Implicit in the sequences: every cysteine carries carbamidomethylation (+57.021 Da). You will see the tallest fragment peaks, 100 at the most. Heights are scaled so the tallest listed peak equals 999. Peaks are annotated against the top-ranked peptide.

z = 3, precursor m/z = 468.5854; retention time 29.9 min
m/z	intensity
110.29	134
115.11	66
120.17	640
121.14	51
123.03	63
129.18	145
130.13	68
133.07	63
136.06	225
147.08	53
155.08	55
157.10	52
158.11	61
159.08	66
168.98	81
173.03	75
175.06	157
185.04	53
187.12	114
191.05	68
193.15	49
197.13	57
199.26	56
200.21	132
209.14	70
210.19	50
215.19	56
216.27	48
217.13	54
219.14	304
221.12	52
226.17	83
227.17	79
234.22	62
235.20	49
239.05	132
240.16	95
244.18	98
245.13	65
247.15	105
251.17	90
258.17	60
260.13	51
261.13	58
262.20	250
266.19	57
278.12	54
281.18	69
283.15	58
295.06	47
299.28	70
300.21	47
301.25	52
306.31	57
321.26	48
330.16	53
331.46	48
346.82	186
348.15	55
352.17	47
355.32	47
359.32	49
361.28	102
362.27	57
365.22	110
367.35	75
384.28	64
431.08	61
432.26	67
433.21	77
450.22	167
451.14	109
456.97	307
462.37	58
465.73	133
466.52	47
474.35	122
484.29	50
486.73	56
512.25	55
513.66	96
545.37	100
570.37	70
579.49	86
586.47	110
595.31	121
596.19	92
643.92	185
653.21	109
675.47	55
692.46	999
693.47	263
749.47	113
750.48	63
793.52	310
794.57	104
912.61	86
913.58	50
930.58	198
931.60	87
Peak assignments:
| m/z | ion |
|---|---|
| 175.06 | y1+ |
| 226.17 | y3++ |
| 595.31 | y5+ |
| 692.46 | y6+ |
| 346.82 | y6++ |
| 793.52 | y7+ |
| 930.58 | y8+ |
| 465.73 | y8++ |
| 579.49 | y10++ |
| 653.21 | y11++ |
| 247.15 | b2+ |
| 361.28 | b3+ |
| 474.35 | b4+ |
| 321.26 | y2-NH3+ |
| 456.97 | y8-H2O++ |
| 643.92 | y11-H2O++ |
| 219.14 | a2+ |
| 120.17 | F immonium |
| 136.06 | Y immonium |
| 693.47 | y6+ isotope |
| 794.57 | y7+ isotope |
| 931.60 | y8+ isotope |
Potential peptides:
1) VFNIHTPGSLYR (99%)
Chemical formula: C65H98N18O17
Precursor mass error: -1.0 ppm
Explained intensity: 46%
Backbone bonds with an ion: 9 of 11
Residues the ladder does not order: G8-S9, L10-Y11

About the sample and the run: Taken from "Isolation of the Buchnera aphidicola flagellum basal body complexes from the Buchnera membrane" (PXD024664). Sample from Buchnera aphidicola str. APS (Acyrthosiphon pisum). Sample conditions: strain: APS (symbiont of Acyrthosiphon pisum); material: Buchnera cells isolated from pea aphids; host: Acyrthosiphon pisum line LSR1, 4th instar. enzyme=trypsin. Acquisition instrument: Orbitrap Fusion. The fragment scans are low resolution (about ±0.5 m/z).